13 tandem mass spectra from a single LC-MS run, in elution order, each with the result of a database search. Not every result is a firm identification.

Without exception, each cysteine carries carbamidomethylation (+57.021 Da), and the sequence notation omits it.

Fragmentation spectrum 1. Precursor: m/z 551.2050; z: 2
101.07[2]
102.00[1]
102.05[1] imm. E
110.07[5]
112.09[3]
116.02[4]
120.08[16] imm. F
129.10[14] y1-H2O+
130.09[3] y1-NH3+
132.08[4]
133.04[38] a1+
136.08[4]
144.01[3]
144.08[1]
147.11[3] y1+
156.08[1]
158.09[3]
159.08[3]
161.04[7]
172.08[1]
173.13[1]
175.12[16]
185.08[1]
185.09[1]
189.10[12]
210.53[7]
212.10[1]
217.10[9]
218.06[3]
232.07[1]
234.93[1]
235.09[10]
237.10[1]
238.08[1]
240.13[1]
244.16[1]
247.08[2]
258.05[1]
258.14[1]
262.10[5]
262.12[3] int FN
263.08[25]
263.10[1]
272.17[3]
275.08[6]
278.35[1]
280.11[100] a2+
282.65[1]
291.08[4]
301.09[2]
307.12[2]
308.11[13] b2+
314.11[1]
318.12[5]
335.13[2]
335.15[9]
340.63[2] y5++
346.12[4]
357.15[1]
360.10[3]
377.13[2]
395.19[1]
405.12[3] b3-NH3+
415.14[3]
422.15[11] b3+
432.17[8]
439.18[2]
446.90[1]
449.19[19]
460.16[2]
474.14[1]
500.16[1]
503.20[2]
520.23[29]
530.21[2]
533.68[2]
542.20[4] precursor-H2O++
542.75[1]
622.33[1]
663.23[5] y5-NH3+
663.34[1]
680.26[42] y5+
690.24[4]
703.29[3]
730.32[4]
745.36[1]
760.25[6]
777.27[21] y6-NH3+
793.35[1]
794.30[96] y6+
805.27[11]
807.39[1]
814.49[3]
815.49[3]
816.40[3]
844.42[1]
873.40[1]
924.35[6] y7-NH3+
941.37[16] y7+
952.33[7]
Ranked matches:
  CFNDEECK 0.45
  none of these 0.55

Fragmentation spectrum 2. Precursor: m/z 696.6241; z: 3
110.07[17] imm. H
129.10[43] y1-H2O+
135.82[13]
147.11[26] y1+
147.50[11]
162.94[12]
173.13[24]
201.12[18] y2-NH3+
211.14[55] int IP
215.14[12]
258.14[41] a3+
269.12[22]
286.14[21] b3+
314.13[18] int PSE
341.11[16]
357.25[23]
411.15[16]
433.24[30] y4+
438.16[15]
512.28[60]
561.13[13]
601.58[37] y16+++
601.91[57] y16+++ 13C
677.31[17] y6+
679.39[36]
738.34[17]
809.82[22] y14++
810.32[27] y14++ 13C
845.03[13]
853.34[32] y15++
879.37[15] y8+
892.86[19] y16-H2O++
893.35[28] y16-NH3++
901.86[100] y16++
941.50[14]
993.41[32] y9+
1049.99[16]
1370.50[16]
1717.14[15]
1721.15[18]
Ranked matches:
  DGIPSETEEHNSDEDTNAK 0.90
Mass error: -2.8 ppm
Residues whose order the peaks leave open: D1-I3, E6-H10, S12-D13, E14-D15, T16-A18

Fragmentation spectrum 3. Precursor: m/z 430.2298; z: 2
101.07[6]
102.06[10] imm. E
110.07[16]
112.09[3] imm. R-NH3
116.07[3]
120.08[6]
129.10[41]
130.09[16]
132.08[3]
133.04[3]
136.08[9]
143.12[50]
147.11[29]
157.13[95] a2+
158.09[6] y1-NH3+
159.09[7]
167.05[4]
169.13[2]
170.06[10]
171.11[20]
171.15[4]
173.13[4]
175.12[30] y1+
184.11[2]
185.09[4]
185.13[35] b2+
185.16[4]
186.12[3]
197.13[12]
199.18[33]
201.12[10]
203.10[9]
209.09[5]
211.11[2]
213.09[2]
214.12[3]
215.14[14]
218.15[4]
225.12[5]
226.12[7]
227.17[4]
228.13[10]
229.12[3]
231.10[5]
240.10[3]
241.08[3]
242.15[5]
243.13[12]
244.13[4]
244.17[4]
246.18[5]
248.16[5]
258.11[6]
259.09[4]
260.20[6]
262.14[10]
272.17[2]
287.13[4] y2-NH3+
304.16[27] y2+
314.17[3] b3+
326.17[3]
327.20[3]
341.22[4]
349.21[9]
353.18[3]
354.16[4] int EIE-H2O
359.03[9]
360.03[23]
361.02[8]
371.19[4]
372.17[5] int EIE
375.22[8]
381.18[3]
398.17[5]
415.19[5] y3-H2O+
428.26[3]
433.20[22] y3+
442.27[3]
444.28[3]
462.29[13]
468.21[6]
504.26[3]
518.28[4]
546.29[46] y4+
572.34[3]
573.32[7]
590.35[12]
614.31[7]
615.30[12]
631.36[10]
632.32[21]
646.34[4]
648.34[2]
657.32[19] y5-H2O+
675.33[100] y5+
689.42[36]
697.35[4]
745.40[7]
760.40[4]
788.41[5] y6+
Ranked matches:
  ALEIEER 0.85
  LAEIEER 0.10
Mass error: +0.4 ppm
Residues whose order the peaks leave open: none

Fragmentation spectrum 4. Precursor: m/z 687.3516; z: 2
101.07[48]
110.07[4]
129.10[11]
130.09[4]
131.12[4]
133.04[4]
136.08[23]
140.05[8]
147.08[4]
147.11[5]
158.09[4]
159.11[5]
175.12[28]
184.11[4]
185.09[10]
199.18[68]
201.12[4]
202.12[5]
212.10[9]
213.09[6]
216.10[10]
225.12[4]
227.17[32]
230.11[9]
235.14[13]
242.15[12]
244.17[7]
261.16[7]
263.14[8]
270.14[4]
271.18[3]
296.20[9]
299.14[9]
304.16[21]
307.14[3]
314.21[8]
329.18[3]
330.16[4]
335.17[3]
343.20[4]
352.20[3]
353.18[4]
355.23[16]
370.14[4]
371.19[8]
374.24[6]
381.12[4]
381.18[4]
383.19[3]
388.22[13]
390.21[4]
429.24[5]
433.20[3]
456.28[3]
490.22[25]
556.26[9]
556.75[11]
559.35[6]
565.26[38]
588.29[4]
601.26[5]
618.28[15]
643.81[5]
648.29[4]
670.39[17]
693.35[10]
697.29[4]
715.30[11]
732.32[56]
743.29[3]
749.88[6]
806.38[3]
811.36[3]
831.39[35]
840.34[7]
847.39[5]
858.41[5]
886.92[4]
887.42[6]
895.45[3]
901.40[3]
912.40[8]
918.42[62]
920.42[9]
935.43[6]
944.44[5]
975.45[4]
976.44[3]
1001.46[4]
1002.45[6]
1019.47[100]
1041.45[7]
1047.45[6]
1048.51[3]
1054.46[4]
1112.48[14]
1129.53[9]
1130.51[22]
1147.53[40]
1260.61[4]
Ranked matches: none found

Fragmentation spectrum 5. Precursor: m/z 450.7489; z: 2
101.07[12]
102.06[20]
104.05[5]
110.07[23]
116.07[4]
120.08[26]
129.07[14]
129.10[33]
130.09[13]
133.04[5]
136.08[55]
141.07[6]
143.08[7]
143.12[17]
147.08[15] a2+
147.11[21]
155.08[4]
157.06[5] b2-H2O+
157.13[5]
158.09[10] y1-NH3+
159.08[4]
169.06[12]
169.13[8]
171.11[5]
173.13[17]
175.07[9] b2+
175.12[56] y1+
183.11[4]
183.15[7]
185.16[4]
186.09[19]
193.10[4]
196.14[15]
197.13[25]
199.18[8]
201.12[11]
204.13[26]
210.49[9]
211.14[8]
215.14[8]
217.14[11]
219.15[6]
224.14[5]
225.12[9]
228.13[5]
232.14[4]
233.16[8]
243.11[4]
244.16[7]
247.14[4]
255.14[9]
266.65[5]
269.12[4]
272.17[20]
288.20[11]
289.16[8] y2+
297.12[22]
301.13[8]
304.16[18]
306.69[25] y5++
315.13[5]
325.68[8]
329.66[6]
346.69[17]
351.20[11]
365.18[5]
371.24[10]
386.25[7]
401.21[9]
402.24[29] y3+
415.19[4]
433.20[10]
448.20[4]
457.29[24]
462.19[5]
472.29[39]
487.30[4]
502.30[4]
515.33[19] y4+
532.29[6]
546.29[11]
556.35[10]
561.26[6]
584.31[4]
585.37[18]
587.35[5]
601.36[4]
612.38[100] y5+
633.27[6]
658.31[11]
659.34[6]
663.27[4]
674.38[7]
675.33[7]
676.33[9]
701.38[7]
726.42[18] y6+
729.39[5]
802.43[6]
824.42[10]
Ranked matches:
  SSNPLLNR 0.95
Mass error: +0.9 ppm
Residues whose order the peaks leave open: none

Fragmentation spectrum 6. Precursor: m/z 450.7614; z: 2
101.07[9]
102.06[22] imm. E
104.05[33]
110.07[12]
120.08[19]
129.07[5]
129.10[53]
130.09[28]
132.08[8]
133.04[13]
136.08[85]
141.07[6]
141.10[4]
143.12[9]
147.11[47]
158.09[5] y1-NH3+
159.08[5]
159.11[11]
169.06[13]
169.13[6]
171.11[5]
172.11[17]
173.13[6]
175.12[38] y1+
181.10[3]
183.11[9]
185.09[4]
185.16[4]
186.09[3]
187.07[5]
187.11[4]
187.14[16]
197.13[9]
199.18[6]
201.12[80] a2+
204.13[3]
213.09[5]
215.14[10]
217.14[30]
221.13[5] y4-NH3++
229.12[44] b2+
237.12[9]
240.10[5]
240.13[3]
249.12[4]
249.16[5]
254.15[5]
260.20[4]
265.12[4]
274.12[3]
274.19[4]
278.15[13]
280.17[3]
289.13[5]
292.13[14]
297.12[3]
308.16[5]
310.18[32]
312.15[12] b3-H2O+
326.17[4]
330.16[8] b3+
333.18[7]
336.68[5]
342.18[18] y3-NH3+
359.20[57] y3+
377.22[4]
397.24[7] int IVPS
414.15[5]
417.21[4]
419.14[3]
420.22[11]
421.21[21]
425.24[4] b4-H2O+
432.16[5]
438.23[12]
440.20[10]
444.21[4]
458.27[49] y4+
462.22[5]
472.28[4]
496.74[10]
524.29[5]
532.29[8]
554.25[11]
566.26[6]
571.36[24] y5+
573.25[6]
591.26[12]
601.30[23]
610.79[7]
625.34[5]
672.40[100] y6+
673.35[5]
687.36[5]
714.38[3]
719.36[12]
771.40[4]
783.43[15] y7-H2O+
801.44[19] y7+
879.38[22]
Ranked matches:
  VETIVPSR 0.95
Mass error: +0.7 ppm
Residues whose order the peaks leave open: P6-S7
Looks chimeric with: EGLYQYK (2+, m/z 450.73): 147.11 = y1+; 187.07 = b2+; 310.18 = y2+; 438.23 = y3+; 601.30 = y4+; 714.38 = y5+; 771.40 = y6+

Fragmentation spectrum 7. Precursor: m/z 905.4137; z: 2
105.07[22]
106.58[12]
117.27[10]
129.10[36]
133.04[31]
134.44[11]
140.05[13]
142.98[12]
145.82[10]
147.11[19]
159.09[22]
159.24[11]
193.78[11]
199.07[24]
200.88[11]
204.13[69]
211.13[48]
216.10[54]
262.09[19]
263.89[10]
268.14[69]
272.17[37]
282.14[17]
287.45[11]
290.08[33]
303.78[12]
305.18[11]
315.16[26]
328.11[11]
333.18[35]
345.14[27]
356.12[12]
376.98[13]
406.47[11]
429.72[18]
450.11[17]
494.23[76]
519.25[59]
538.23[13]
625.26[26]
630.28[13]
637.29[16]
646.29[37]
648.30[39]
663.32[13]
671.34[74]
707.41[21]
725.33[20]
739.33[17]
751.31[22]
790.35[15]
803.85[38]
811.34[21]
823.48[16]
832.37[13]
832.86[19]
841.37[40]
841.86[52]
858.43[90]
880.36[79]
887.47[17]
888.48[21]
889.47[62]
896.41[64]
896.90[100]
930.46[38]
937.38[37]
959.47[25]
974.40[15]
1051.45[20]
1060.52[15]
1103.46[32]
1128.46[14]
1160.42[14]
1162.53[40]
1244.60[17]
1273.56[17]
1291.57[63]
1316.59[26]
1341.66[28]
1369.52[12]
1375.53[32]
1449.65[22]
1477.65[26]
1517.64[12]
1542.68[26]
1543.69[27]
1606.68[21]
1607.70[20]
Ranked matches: unknown
Some peaks fit a peptide that may have been co-isolated: SQEWTETHESCPPSTTPTAEQNAK (3+, m/z 906.06): 147.11 = y1+; 216.10 = b2+; 345.14 = b3+; 959.47 = y9+; 1128.46 = b9+; 1244.60 = y12+; 1341.66 = y13+; 1375.53 = b11+

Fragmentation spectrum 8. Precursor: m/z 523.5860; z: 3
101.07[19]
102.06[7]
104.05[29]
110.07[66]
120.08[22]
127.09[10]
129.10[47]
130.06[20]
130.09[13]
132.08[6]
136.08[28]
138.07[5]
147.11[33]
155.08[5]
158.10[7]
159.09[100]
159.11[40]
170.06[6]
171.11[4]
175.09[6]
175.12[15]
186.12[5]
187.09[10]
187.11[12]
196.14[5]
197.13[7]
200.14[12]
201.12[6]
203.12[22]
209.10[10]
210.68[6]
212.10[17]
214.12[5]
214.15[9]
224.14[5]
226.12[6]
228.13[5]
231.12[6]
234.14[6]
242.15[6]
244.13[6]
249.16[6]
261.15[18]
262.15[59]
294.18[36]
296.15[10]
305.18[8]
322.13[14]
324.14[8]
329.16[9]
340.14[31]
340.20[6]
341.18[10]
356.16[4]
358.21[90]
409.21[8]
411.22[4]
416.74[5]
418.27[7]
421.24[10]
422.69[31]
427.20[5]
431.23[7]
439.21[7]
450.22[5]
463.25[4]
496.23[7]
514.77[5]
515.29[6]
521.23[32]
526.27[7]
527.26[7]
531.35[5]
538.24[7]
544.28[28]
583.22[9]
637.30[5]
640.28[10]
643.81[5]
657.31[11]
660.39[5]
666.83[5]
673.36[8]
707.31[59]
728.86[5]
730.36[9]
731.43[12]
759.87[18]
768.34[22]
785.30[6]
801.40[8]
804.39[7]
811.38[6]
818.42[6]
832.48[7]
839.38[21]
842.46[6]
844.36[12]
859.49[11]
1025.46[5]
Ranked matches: unassigned

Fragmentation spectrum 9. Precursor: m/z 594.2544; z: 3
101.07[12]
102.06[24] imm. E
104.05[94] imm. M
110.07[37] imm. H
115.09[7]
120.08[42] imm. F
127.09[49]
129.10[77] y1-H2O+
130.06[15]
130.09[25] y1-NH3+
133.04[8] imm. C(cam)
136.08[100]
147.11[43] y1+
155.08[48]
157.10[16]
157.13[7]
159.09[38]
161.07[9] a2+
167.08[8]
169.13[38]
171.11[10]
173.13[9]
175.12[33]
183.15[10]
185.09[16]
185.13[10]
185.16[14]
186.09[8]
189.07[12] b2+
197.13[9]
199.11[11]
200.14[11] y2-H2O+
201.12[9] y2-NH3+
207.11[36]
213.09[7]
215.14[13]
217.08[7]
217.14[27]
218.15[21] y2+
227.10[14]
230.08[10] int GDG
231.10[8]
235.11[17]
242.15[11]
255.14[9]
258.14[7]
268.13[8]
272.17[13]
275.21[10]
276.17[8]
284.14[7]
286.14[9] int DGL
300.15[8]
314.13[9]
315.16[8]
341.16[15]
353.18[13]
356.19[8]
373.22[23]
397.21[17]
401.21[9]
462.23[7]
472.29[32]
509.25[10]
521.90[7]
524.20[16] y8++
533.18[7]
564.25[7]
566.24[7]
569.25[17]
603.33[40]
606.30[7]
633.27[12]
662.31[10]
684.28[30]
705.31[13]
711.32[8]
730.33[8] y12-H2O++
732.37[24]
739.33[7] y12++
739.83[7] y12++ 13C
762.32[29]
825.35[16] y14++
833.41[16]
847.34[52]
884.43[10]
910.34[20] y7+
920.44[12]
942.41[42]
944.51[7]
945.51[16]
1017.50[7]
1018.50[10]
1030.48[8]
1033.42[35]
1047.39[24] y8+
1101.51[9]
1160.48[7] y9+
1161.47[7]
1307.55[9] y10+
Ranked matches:
  MGDGLFLHCCNEEAK 0.99
Mass error: +2.0 ppm
Residues whose order the peaks leave open: G4-L5, C9-E13

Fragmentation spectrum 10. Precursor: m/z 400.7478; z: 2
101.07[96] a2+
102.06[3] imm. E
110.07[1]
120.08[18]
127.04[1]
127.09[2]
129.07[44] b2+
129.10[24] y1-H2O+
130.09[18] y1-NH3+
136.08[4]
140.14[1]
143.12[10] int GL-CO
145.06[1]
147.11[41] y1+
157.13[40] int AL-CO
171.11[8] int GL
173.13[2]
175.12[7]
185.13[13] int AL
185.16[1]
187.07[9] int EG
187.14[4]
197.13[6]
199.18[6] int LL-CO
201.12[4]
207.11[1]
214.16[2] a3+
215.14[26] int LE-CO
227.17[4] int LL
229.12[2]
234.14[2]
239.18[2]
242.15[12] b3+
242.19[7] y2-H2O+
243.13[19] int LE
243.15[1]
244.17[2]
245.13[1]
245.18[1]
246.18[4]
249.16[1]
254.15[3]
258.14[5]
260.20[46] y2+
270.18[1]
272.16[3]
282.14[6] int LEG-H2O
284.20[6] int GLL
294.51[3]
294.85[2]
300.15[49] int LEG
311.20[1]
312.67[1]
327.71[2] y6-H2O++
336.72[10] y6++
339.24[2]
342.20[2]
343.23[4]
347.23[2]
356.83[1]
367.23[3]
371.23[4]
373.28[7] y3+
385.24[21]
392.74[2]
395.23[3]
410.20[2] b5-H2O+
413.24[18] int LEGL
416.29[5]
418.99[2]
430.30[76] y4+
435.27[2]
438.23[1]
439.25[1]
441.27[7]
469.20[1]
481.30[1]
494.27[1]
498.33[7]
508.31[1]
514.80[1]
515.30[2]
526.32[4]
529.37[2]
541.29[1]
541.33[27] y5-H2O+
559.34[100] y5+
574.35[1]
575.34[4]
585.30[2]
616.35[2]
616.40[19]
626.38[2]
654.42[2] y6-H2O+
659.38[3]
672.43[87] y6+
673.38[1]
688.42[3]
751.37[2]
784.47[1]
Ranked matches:
  GALEGLLK 0.90
Mass error: +0.9 ppm
Residues whose order the peaks leave open: G1-A2

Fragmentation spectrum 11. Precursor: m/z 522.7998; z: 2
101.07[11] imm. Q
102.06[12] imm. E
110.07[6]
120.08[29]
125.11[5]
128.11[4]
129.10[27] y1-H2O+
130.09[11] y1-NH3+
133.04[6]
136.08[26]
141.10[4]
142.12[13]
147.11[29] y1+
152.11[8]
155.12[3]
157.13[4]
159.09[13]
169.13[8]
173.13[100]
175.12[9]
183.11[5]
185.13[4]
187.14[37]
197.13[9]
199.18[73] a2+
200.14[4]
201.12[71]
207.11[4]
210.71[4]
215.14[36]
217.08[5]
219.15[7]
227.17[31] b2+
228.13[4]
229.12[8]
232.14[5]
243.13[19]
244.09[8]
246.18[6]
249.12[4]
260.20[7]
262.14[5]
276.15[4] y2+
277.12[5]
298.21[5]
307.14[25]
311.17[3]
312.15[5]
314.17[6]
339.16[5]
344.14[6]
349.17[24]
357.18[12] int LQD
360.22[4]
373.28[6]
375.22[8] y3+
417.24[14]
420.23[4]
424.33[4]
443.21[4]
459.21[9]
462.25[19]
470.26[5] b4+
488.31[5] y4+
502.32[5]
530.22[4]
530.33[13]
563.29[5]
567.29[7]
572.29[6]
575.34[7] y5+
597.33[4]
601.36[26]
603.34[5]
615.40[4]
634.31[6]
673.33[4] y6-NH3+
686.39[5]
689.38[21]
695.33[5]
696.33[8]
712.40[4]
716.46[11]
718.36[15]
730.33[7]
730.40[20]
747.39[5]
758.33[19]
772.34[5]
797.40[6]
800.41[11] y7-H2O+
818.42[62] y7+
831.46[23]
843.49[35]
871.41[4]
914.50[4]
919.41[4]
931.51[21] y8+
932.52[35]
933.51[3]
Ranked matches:
  ILQDSLVEK 0.98
Mass error: -1.2 ppm
Residues whose order the peaks leave open: Q3-D4
Looks chimeric with: TVLEALGNVK (2+, m/z 522.31): 201.12 = b2+; 246.18 = y2+; 360.22 = y3+; 417.24 = y4+; 530.33 = y5+; 601.36 = y6+; 730.40 = y7+; 843.49 = y8+

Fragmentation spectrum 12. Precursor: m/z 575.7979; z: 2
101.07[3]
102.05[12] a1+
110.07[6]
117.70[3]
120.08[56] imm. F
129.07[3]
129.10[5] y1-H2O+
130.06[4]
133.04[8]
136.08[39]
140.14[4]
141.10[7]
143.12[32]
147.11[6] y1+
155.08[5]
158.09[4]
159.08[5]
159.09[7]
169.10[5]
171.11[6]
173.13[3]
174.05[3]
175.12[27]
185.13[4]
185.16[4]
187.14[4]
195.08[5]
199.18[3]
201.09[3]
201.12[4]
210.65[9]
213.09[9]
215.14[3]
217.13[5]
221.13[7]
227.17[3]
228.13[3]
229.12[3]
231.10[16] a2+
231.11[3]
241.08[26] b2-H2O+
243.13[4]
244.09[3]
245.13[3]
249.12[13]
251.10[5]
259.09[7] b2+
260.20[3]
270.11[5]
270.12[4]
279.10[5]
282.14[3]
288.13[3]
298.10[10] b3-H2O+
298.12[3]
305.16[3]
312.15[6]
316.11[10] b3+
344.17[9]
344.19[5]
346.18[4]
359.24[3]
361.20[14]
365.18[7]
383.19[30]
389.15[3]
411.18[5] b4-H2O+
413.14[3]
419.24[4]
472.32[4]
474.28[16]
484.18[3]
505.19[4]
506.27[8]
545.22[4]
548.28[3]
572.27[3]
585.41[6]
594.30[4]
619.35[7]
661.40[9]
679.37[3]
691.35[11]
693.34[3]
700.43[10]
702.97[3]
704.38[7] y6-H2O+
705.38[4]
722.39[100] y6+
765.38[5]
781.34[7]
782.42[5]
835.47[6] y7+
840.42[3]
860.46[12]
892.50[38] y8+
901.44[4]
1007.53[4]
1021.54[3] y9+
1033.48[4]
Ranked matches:
  EEGLNAFRSK 0.80
  none of these 0.20

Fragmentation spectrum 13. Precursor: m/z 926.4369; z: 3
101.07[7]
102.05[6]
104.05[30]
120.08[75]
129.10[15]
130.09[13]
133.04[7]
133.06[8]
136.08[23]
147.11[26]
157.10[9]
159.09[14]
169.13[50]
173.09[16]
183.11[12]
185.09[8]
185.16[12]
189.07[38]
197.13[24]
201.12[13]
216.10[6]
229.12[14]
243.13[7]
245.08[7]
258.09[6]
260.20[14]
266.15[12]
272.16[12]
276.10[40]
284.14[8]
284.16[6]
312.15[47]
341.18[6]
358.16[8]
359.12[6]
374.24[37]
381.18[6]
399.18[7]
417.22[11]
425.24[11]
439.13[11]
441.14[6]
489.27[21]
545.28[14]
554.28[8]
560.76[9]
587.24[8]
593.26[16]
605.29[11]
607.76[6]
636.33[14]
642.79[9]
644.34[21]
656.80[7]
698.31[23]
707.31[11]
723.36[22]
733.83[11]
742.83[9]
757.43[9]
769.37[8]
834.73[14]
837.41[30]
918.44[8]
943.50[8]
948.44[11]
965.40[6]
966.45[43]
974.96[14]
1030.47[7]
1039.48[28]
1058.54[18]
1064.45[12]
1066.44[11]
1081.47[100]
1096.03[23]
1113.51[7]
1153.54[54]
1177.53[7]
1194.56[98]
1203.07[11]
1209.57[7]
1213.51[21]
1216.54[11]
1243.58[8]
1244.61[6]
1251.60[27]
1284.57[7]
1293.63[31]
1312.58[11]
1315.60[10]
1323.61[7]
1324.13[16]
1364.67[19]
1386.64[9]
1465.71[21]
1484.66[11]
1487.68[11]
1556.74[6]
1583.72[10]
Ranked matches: unknown

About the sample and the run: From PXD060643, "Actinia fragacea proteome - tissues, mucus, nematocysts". This one is from Actinia fragacea. Experimental condition: material: nematocysts; extract: SDT buffer protein extract, trypsin digest. Proteolysis was carried out with trypsin. Data acquired on Q Exactive HF.